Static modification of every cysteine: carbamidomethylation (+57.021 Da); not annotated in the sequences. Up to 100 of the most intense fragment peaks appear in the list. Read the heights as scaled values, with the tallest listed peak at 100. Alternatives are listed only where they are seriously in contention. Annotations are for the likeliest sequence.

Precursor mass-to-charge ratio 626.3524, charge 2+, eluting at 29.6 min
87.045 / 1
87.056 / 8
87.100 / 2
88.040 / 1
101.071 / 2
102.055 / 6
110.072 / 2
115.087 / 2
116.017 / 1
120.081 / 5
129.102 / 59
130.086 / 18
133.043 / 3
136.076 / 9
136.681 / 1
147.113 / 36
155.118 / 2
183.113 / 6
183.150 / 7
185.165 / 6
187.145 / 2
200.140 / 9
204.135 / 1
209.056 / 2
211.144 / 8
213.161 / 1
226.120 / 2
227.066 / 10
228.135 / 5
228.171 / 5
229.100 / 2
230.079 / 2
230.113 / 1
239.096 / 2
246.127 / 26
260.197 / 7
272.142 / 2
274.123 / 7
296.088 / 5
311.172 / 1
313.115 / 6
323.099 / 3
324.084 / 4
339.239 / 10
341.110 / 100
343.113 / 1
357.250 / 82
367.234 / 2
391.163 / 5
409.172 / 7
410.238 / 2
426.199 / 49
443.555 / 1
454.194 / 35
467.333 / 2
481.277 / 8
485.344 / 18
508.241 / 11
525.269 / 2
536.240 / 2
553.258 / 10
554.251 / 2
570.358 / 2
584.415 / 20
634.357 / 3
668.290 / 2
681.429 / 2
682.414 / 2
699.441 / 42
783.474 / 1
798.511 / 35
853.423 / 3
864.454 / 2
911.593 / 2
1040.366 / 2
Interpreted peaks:
87.056 immonium N
88.040 immonium D
101.071 immonium Q
129.102 y1-H2O
130.086 y1-NH3
147.113 y1
183.150 int PL-CO
185.165 int LV-CO
200.140 int NL-CO
209.056 b2-H2O
211.144 int PL
213.161 int LV
227.066 b2
228.135 int NL
228.171 int VK
230.079 int DN
260.197 y2
313.115 a3
323.099 b3-H2O
324.084 b3-NH3
339.239 y3-H2O
341.110 b3
357.250 y3
426.199 a4
454.194 b4
467.333 y4-H2O
485.344 y4
525.269 a5
536.240 b5-NH3
553.258 b5
584.415 y5
668.290 b6
681.429 y6-H2O
682.414 y6-NH3
699.441 y6
798.511 y7
911.593 y8
Call: [Gln->pyro-Glu]-QDNLVDVKPLK
Assignment confidence: 0.99
Modified residues: cyclisation to pyroglutamate on the N-terminus
Theoretical neutral mass: 1250.6871 Da
Cleavages seen: 9 of 10
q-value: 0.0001
Order not shown by the fragments: Q1-D2

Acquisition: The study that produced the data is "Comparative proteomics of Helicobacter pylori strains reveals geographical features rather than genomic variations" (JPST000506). Sample conditions: organism: Helicobacter pylori. Peptides were generated by digestion with trypsin.